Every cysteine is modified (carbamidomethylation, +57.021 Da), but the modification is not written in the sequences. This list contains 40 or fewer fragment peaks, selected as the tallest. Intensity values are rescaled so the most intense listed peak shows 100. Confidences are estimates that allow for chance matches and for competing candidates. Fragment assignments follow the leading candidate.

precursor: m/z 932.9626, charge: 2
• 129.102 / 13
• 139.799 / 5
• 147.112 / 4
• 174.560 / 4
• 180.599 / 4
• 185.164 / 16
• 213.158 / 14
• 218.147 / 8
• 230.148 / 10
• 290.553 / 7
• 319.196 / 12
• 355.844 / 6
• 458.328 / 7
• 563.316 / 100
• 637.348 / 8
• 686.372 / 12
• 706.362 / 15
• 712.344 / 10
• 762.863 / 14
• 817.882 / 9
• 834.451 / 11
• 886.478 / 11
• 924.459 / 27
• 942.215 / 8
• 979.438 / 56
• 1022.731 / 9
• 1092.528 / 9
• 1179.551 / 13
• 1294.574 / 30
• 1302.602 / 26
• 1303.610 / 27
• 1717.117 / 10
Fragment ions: y1 147.112, y2 218.147, y3 319.196, y5 563.316, y9 979.438, y10 1092.528, y11 1179.551, y12 1294.574, b2 213.158, b6 686.372, b8 886.478, b12 1302.602, y1-18 129.102, y15-18^2+ 817.882, a2 185.164, precursor-17^2+ 924.459, internal-TK 230.148, b12 M+1 1303.610
What it could be:
1. LVETKDSIGDEDPFTAK	0.99
Modified residues: none; Elemental formula: C81H129N19O31; Error: +0.2 ppm; Matched intensity: 77%; Source protein: Intraflagellar transport protein 122 homolog (IFT122, Q9HBG6); Location: 1137-1153; Order not shown by the fragments: L1-V2, E3-K5, G9-D12, P13-F14

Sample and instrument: The sample analysed here came from Homo sapiens. The protease here was trypsin. Which fragmentation method? HCD.